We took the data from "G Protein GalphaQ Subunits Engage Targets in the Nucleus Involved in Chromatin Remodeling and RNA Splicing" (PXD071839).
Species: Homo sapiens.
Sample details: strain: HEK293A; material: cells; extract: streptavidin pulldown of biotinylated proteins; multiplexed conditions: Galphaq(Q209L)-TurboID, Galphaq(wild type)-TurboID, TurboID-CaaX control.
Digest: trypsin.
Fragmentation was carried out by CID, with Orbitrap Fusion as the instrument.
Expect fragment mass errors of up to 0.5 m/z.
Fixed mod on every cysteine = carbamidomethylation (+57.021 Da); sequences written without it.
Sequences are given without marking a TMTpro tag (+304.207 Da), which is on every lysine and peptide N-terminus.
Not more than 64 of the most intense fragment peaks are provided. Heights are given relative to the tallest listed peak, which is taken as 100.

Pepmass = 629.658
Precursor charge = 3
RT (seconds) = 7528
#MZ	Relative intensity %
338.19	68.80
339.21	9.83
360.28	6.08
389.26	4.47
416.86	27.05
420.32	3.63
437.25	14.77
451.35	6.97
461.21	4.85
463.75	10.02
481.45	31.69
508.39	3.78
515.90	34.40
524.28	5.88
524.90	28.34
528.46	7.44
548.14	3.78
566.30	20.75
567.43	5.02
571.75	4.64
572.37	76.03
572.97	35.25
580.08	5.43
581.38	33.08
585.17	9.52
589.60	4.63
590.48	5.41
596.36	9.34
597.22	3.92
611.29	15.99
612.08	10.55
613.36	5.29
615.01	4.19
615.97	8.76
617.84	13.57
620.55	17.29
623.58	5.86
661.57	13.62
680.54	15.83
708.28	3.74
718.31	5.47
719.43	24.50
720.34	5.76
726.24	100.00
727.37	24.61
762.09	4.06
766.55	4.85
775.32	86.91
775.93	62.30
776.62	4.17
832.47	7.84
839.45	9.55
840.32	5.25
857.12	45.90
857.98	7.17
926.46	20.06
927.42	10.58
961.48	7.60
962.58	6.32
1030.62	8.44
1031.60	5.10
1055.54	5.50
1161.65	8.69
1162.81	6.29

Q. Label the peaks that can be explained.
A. 338.19 y2; 416.86 b5^2; 437.25 y3; 461.21 b2; 463.75 y7^2; 481.45 b6^2; 515.90 b7-H2O^2; 524.90 b7^2; 528.46 y8^2; 566.30 y4; 567.43 y4 iso1; 572.37 b3-H2O or b8-H2O^2; 581.38 b8^2; 585.17 y9^2; 590.48 b3; 661.57 b9^2; 708.28 y5-H2O; 719.43 b4; 720.34 b4 iso1; 726.24 y5; 727.37 y5 iso1; 775.32 b11^2; 832.47 b5; 839.45 y6; 840.32 y6 iso1; 857.12 b12^2; 926.46 y7; 927.42 y7 iso1; 961.48 b6; 1030.62 b7-H2O; 1031.60 b7-H2O iso1; 1055.54 y8; 1161.65 b8; 1162.81 b8 iso1

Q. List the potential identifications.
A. GVEELESLCEVYR
Match confidence: very high